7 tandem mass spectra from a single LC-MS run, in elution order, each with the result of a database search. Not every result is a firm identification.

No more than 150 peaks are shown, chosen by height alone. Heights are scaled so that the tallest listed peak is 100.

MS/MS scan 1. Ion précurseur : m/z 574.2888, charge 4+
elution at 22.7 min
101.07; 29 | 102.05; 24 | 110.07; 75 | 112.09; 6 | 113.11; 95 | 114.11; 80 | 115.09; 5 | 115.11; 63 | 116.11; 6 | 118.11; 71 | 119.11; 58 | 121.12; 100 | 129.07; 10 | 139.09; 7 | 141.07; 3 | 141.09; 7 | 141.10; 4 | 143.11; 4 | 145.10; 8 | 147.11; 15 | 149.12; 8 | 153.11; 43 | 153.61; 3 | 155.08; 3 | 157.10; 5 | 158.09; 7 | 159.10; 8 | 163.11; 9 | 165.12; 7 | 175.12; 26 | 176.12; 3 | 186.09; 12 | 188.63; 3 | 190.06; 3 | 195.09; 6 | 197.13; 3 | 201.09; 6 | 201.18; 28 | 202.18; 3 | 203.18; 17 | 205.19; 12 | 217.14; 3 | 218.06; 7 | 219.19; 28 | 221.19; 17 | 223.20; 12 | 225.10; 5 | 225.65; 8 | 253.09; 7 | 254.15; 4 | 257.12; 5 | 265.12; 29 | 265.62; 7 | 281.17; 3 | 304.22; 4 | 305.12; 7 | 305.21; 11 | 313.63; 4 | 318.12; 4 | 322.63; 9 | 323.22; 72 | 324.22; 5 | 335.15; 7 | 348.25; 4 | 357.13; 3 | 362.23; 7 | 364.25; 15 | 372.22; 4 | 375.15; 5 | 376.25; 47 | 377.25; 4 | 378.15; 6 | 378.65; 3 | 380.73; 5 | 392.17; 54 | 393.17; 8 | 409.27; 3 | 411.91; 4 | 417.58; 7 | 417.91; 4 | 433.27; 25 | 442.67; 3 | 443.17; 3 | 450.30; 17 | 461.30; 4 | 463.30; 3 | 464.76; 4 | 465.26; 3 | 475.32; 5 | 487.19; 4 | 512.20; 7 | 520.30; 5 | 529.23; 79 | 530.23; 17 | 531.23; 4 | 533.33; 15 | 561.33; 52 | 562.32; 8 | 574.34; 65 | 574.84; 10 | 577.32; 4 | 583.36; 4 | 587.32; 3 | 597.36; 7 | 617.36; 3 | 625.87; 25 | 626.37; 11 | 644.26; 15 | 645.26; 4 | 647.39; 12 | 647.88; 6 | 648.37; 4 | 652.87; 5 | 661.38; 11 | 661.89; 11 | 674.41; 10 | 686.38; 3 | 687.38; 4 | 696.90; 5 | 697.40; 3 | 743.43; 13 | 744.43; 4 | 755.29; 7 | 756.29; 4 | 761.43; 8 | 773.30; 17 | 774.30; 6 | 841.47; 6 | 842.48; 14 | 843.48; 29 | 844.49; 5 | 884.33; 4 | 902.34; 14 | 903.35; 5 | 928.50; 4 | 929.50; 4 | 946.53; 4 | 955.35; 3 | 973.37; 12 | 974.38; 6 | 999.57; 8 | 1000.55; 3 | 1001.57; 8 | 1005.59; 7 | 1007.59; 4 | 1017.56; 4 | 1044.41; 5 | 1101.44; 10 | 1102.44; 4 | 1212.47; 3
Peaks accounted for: none made
Candidates: none found

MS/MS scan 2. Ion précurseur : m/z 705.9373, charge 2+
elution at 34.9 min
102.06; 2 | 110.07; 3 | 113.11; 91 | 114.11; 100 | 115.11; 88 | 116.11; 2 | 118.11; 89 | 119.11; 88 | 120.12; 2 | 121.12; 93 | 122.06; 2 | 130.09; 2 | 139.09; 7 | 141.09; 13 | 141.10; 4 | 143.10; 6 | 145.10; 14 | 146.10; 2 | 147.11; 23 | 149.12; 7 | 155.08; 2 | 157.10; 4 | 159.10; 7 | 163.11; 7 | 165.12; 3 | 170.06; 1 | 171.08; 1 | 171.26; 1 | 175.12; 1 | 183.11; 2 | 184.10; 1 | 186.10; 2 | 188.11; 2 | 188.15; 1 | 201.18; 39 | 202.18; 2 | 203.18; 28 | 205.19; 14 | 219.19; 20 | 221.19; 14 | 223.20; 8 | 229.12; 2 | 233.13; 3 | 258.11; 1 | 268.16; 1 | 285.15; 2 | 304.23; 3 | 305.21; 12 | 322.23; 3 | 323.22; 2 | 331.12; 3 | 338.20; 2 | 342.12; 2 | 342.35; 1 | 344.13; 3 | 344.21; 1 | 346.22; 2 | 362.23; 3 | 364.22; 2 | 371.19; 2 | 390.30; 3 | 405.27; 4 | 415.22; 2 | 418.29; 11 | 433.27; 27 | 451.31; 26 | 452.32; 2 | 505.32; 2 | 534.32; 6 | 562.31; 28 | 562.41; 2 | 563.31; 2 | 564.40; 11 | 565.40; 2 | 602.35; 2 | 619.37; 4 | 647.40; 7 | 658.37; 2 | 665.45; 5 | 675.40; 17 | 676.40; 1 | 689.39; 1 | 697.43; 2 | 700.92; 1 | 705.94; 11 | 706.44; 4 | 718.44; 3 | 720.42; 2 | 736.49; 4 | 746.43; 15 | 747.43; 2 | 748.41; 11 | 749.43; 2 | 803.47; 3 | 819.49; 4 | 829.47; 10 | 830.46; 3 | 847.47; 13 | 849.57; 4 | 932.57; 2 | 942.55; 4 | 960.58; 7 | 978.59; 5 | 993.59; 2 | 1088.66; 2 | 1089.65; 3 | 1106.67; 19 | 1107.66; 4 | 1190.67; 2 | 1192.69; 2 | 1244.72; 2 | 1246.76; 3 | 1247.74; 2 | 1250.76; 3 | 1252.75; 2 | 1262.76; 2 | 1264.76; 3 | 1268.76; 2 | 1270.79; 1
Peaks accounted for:
ion	m/z
imm. E	102.06
reporter	113.11
reporter	114.11
reporter	115.11
reporter	116.11
reporter	118.11
reporter	119.11
reporter	120.12
reporter	121.12
intact tag	305.21
a1+	405.27
b1+	433.27
y1+	451.31
y1+ M+1	452.32
a2+	534.32
b2+	562.31
b2+ M+1	563.31
y2+	564.40
y2+ M+1	565.40
a3+	647.40
b3-NH3+	658.37
y3+	665.45
b3+	675.40
b3+ M+1	676.40
p-NH3++	697.43
p++	705.94
p++ M+1	706.44
a4+	718.44
y4+	736.49
b4+	746.43
b4+ M+1	747.43
a5+	819.49
b5-H2O+	829.47
b5-NH3+	830.46
b5+	847.47
y5+	849.57
a6+	932.57
b6-H2O+	942.55
b6+	960.58
Candidates:
- [iTRAQ8plex]-QELATLK[iTRAQ8plex] (85%)
Precursor error: -7.3 ppm

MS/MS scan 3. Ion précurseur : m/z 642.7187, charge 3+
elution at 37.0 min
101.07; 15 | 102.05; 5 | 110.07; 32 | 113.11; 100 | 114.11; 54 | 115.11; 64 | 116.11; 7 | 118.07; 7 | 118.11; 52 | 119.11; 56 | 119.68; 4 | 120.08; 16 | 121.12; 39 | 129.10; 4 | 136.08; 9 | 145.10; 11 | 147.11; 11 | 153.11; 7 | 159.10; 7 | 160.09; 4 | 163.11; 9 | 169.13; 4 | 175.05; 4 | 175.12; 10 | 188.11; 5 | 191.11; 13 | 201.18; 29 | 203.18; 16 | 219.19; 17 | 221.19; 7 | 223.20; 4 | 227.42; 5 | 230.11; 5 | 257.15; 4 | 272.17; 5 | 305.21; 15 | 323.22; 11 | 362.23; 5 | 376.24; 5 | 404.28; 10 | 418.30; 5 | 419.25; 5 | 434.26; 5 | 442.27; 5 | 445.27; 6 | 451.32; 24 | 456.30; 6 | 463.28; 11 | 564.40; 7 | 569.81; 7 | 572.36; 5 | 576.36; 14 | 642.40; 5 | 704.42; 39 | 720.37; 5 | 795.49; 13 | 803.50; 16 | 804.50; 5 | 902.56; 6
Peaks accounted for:
ion	m/z
imm. Q	101.07
reporter	113.11
reporter	114.11
reporter	115.11
reporter	116.11
reporter	118.11
reporter	119.11
reporter	121.12
intact tag	305.21
b1+	362.23
b2-H2O+	445.27
y1+	451.32
b2+	463.28
y2+	564.40
b3+	576.36
b4+	704.42
y5+	795.49
b5+	803.50
b5+ M+1	804.50
b6+	902.56
Candidates:
- [iTRAQ8plex]-GTIQVVTQGSSLK[iTRAQ8plex] (99%)
Precursor error: -3.3 ppm

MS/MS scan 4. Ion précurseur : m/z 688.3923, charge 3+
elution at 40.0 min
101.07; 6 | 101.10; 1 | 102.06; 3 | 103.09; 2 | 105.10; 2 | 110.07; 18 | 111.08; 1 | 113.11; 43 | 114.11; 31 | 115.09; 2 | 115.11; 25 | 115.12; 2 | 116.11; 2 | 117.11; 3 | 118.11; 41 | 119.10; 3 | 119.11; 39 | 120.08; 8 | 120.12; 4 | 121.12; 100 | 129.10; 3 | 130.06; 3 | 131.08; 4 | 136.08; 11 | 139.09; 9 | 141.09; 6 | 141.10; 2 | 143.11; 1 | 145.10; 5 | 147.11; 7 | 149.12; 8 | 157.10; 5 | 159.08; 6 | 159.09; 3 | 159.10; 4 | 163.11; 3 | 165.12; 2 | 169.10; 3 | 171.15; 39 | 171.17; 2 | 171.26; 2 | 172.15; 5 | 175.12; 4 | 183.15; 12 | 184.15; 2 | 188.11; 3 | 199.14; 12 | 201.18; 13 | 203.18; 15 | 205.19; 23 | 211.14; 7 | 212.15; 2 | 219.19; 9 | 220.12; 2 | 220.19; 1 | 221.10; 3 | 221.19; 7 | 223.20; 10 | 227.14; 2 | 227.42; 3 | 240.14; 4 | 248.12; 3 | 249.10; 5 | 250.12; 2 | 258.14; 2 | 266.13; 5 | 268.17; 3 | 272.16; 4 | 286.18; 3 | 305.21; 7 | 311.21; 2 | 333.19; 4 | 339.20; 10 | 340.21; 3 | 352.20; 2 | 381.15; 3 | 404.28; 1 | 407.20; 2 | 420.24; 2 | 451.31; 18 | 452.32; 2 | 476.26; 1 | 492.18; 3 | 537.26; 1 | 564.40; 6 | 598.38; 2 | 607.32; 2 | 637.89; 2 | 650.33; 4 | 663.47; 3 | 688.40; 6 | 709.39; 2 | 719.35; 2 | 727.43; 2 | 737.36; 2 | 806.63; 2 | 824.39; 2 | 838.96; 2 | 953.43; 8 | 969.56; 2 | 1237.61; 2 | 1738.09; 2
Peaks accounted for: none made
Candidates: no reliable match

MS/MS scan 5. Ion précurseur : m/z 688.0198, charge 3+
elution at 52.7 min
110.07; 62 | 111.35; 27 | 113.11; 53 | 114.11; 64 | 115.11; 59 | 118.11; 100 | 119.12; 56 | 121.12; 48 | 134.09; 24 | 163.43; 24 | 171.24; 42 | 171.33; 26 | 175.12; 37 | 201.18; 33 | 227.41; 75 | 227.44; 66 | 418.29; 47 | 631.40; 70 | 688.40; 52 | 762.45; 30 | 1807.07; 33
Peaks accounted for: none made
Candidates: none found

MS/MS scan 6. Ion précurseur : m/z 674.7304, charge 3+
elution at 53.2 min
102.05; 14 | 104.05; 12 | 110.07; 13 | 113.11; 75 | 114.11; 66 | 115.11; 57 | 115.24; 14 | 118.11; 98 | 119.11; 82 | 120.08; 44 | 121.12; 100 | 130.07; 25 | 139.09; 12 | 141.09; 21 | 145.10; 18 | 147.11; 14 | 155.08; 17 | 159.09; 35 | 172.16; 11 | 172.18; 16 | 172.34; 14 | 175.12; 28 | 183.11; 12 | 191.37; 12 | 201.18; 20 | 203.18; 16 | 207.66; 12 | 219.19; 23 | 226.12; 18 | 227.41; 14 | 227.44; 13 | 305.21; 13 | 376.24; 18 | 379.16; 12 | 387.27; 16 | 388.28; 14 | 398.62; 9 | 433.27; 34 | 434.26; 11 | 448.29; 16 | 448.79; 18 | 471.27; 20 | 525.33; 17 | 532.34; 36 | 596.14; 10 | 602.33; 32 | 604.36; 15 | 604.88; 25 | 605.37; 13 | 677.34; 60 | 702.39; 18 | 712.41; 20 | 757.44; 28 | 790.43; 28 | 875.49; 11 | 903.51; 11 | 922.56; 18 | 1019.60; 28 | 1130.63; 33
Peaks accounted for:
ion	m/z
reporter	113.11
reporter	114.11
reporter	115.11
reporter	118.11
reporter	119.11
reporter	121.12
y1+	175.12
intact tag	305.21
b1+	433.27
y4+	471.27
b2+	532.34
y6+	712.41
b4+	757.44
y8+	922.56
y9+	1019.60
Candidates:
- [iTRAQ8plex]-QVPQVFPPLQIPQAR (90%)
Precursor error: -1.7 ppm
Likely also present: [iTRAQ8plex]-EGADLLMVK[iTRAQ8plex]PGTPYLDIVR (4+), giving y3+ 387.27, b4+ 677.34, y7+ 875.49, b6+ 903.51, y10+ 1130.63

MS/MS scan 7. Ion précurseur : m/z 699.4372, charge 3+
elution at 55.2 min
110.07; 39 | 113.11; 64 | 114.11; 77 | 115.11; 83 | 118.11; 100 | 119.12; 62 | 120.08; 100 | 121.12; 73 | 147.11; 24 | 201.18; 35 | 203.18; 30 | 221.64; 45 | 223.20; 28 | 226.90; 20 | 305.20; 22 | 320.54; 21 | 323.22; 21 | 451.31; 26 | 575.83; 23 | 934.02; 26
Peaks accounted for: none made
Candidates: unknown

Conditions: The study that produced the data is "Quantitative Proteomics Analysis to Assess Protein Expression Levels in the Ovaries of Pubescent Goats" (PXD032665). Origin (species): Capra hircus. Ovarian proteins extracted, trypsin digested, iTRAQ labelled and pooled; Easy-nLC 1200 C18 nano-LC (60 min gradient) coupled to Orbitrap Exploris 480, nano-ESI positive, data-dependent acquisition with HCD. The digest was prepared with trypsin.